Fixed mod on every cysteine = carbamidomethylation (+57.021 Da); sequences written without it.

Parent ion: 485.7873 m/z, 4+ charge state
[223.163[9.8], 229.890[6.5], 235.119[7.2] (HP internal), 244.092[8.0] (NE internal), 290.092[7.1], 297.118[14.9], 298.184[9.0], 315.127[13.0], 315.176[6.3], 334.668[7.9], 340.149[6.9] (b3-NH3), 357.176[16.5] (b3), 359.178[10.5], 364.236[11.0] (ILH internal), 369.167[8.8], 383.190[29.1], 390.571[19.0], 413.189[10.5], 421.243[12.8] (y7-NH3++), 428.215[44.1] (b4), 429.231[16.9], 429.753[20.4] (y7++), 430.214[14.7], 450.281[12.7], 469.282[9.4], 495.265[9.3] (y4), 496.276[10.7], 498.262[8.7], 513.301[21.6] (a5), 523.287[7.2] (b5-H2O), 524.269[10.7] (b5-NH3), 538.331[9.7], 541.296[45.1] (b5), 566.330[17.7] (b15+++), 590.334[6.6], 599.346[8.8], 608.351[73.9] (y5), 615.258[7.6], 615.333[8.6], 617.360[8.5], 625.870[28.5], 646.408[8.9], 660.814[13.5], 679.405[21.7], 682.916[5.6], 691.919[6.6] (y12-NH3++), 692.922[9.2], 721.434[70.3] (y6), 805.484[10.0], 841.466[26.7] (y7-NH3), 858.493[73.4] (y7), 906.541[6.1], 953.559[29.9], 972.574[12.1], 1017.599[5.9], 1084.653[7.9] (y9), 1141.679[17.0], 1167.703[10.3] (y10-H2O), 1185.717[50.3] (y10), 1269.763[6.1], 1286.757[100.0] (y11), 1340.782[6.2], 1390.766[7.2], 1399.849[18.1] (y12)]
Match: INEALITTILHLLNHPK (very strong, 99%)
Modifications: none
Calculated mass: 1939.1255 Da
Error: -2.8 ppm
Share of listed intensity explained: 59%
Backbone bonds with an ion: 11 of 16
Protein match: Rapamycin-insensitive companion of mTOR (Rictor, Q6QI06)
Location: 223-239
Taxon: Mus musculus
Neutral mass: 1939.120 Da

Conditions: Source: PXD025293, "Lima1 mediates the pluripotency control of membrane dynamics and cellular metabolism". Source species: Mus musculus. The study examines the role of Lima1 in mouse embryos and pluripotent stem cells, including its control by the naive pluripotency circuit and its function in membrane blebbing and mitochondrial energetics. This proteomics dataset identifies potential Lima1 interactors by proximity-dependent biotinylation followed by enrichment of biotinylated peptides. The sample: treatment: proximity-dependent biotinylation of Lima1 interactors; extract: anti-biotin antibody enrichment of biotinylated peptides. Protease used: trypsin. Source instrument: timsTOF Pro. Processing: isotope clusters collapsed and converted to charge 1; other peaks left as measured.